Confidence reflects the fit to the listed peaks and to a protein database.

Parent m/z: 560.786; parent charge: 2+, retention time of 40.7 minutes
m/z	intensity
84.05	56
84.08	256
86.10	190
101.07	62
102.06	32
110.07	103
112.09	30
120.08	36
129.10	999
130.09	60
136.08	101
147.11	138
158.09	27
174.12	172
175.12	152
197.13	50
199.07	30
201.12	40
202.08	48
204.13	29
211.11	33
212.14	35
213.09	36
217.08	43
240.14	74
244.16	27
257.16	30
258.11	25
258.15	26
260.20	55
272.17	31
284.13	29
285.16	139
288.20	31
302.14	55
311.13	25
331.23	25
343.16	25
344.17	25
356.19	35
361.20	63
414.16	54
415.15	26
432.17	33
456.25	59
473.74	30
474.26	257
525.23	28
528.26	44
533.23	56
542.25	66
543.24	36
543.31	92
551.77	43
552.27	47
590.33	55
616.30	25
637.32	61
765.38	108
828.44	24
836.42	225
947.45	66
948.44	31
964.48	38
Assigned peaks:
y(1): 147.11
y(4): 474.26
y(5): 637.32
y(7): 765.38
y(8): 836.42
y(9): 964.48
b(2): 285.16
b(3): 356.19
y(1)-NH3: 130.09
y(2)-H2O: 258.15
y(4)-H2O: 456.25
y(9)-NH3: 947.45
y(9)-H2O^2+: 473.74
a(1): 129.10
a(2): 257.16
p-NH3^2+: 552.27
imm E-H2O: 84.05
imm K-NH3: 84.08
imm Q: 101.07
imm E: 102.06
imm Y: 136.08
Top hit: (+57.02)-VQAGAYPTEK - very likely, 90%
PTMs: carbamidomethylation on the N-terminus
Calculated mass: 1119.5560 Da
Matched intensity: 57%
Bonds covered: 6 of 9
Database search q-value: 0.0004
Protein match: Neuroguidin (NGDN, Q8NEJ9)
Residues: 39-48

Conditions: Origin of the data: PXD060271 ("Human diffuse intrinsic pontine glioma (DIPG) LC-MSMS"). Species sampled: Homo sapiens. Experimental condition: material: cells; extract: anti-Flag immunoprecipitation. Proteolysis was carried out with trypsin. Data were collected with HCD fragmentation on Q Exactive HF.